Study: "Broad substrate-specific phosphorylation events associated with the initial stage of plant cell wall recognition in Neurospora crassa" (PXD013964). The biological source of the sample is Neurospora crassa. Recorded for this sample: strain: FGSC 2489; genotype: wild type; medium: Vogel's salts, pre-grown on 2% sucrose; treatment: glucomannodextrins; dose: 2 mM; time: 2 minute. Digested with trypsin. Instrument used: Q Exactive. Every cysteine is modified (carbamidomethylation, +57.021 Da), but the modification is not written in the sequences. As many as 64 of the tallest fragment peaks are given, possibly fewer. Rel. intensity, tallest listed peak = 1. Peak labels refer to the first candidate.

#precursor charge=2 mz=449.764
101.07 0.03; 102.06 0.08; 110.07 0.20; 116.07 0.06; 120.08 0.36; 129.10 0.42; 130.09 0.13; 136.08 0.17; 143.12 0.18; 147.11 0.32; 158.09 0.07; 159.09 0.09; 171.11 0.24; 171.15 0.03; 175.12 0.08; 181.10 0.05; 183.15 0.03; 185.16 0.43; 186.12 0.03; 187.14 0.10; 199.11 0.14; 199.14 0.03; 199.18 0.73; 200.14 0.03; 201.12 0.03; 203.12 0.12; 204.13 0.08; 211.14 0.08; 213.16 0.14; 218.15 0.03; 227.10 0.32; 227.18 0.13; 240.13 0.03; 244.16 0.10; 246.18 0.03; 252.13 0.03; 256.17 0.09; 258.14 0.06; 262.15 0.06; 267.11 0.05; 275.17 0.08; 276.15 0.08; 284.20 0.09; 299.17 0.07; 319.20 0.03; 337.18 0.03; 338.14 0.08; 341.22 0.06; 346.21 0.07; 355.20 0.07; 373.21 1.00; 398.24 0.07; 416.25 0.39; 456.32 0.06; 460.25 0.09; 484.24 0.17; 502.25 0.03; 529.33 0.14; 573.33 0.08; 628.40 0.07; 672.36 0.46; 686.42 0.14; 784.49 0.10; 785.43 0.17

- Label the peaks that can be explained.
  Imm-E at 102.06; y1-H2O at 129.10; y1-NH3 at 130.09; y1 at 147.11; a2 at 199.18; b2 at 227.18; y2-H2O at 258.14; y2 at 276.15; b3 at 284.20; y3-H2O at 355.20; y3 at 373.21; y4-H2O at 484.24; y4 at 502.25; y6 at 672.36; y7 at 785.43

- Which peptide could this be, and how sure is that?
  ILGLEPEK (high)

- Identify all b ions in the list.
  b2 and b3.

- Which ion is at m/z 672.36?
  The peak at m/z 672.36 comes from y6, that is, the last 6 residues (GLEPEK), charge 1+.

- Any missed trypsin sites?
  No site was missed.